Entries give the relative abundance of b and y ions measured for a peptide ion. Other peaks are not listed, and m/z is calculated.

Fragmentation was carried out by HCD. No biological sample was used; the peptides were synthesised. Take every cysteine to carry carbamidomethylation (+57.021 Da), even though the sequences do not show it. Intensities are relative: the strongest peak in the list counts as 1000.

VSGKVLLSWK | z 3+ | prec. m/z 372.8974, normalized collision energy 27
[147.113]=200 (y1)
[187.108]=70 (b2)
[333.192]=190 (y2)
[372.224]=280 (b4)
[373.234]=60 (y6^2)
[420.224]=350 (y3)
[437.281]=150 (y7^2)
[465.792]=180 (y8^2)
[471.293]=30 (b5)
[509.308]=1000 (y9^2)
[533.308]=250 (y4)
[584.377]=40 (b6)
[646.392]=370 (y5)
[745.461]=360 (y6)
[873.556]=20 (y7)

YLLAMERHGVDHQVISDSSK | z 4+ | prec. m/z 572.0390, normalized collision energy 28
[147.113]=30 (y1)
[234.145]=10 (y2)
[277.155]=192 (b2)
[321.177]=71 (y3)
[390.239]=20 (b3)
[500.757]=61 (y9^2)
[517.589]=40 (b13^3)
[523.236]=61 (y5)
[550.612]=20 (b14^3)
[558.270]=20 (y10^2)
[565.280]=20 (y15^3)
[608.960]=61 (y16^3)
[617.317]=30 (b16^3)
[632.639]=283 (y17^3)
[636.320]=121 (y6)
[643.322]=20 (b11^2)
[670.334]=1000 (y18^3)
[704.844]=10 (y13^2)
[708.029]=172 (y19^3)
[711.851]=51 (b12^2)
[735.388]=91 (y7)
[775.880]=20 (b13^2)
[863.447]=20 (y8)
[912.937]=10 (y16^2)
[948.455]=20 (y17^2)
[1000.506]=20 (y9)

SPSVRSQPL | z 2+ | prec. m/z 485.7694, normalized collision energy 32
[185.092]=240 (b2)
[229.155]=1000 (y2)
[272.124]=40 (b3)
[371.696]=110 (b7^2)
[420.222]=40 (b8^2)
[442.253]=250 (y8^2)
[527.294]=70 (b5)
[600.346]=130 (y5)
[614.326]=90 (b6)
[699.415]=160 (y6)
[742.384]=840 (b7)
[786.447]=850 (y7)
[883.500]=80 (y8)

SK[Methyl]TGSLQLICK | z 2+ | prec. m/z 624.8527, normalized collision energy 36
[147.113]=190 (y1)
[230.150]=150 (b2)
[307.143]=1000 (y2)
[331.198]=40 (b3)
[358.701]=130 (b7^2)
[388.219]=30 (b4)
[415.243]=40 (b8^2)
[420.228]=160 (y3)
[475.251]=100 (b5)
[533.312]=120 (y4)
[581.337]=30 (y10^2)
[588.335]=170 (b6)
[716.394]=610 (b7)
[829.478]=670 (b8)
[918.508]=80 (y8)
[942.562]=280 (b9)
[1019.555]=220 (y9)

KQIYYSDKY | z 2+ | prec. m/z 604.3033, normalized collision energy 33
[182.081]=278 (y1)
[257.161]=389 (b2)
[310.176]=1000 (y2)
[370.245]=722 (b3)
[425.203]=444 (y3)
[512.235]=778 (y4)
[533.308]=500 (b4)
[675.298]=1000 (y5)
[696.372]=500 (b5)
[783.404]=278 (b6)
[838.362]=944 (y6)
[898.430]=778 (b7)
[951.446]=833 (y7)
[1026.526]=167 (b8)
[1079.504]=333 (y8)

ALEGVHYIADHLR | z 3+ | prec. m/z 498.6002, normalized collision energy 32
[175.119]=150 (y1)
[185.128]=420 (b2)
[213.135]=40 (y3^2)
[288.203]=80 (y2)
[362.709]=40 (y6^2)
[425.262]=630 (y3)
[444.240]=40 (y7^2)
[512.770]=970 (y8^2)
[540.289]=160 (y4)
[562.304]=50 (y9^2)
[590.815]=500 (y10^2)
[607.320]=30 (b6)
[611.326]=550 (y5)
[655.336]=990 (y11^2)
[711.878]=270 (y12^2)
[724.410]=730 (y6)
[770.383]=40 (b7)
[887.473]=1000 (y7)
[1024.532]=180 (y8)

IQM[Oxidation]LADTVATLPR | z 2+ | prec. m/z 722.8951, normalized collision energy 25
[175.119]=30 (y1)
[242.150]=980 (b2)
[272.172]=650 (y2)
[385.256]=350 (y3)
[389.185]=630 (b3)
[486.303]=290 (y4)
[502.269]=270 (b4)
[557.341]=560 (y5)
[573.307]=230 (b5)
[602.324]=390 (y11^2)
[656.409]=260 (y6)
[666.353]=390 (y12^2)
[688.333]=120 (b6)
[757.457]=360 (y7)
[789.381]=80 (b7)
[872.484]=760 (y8)
[888.450]=110 (b8)
[943.521]=880 (y9)
[959.487]=60 (b9)
[1056.605]=620 (y10)
[1060.534]=50 (b10)
[1173.618]=30 (b11)
[1203.640]=1000 (y11)

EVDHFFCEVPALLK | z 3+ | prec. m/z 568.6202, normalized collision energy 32
[147.113]=70 (y1)
[260.197]=100 (y2)
[271.189]=240 (y5^2)
[373.281]=100 (y3)
[444.318]=80 (y4)
[468.189]=20 (b7^2)
[481.204]=30 (b4)
[532.711]=20 (b8^2)
[541.371]=1000 (y5)
[628.273]=70 (b5)
[640.439]=120 (y6)
[738.371]=20 (y12^2)
[769.482]=100 (y7)
[775.341]=90 (b6)
[929.512]=40 (y8)
[935.372]=70 (b7)
[1064.414]=170 (b8)
[1076.581]=10 (y9)
[1163.483]=20 (b9)

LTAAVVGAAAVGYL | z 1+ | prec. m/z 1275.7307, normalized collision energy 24
[357.213]=20 (b4)
[451.255]=30 (y4)
[456.282]=70 (b5)
[555.350]=120 (b6)
[612.372]=40 (b7)
[683.409]=230 (b8)
[721.388]=120 (y8)
[754.446]=510 (b9)
[820.456]=110 (y9)
[825.483]=1000 (b10)
[924.551]=710 (b11)
[981.573]=350 (b12)
[1144.636]=270 (b13)

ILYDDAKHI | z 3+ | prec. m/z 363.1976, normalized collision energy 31
[132.102]=100 (y1)
[227.175]=80 (b2)
[234.650]=150 (y4^2)
[269.161]=1000 (y2)
[292.164]=40 (y5^2)
[349.677]=80 (y6^2)
[397.256]=130 (y3)
[431.209]=340 (y7^2)
[468.293]=160 (y4)
[487.751]=80 (y8^2)
[583.320]=240 (y5)
[698.347]=620 (y6)
[861.410]=260 (y7)

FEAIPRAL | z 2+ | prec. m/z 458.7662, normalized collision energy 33
[132.102]=640 (y1)
[203.139]=310 (y2)
[228.650]=20 (y4^2)
[277.118]=430 (b2)
[348.155]=180 (b3)
[359.240]=20 (y3)
[456.293]=610 (y4)
[569.377]=180 (y5)
[640.414]=1000 (y6)
[714.393]=170 (b6)
[769.457]=260 (y7)
[785.430]=120 (b7)

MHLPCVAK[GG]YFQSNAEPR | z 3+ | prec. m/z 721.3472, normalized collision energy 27
[175.119]=70 (y1)
[269.107]=730 (b2)
[272.172]=370 (y2)
[382.191]=830 (b3)
[401.214]=80 (y3)
[472.251]=60 (y4)
[474.730]=20 (y8^2)
[526.262]=100 (b8^2)
[556.262]=40 (y9^2)
[586.294]=210 (y5)
[607.794]=60 (b9^2)
[639.274]=60 (b5)
[673.326]=520 (y6)
[677.331]=50 (y10^2)
[681.328]=80 (b10^2)
[712.849]=120 (y11^2)
[738.343]=170 (b6)
[745.358]=30 (b11^2)
[762.384]=30 (y12^2)
[788.874]=40 (b12^2)
[801.385]=440 (y7)
[809.380]=200 (b7)
[842.399]=70 (y13^2)
[881.414]=30 (b14^2)
[890.925]=1000 (y14^2)
[945.935]=40 (b15^2)
[947.467]=400 (y15^2)
[948.453]=540 (y8)
[1051.518]=100 (b8)
[1111.517]=370 (y9)
[1214.581]=80 (b9)
[1353.655]=80 (y10)
[1424.692]=80 (y11)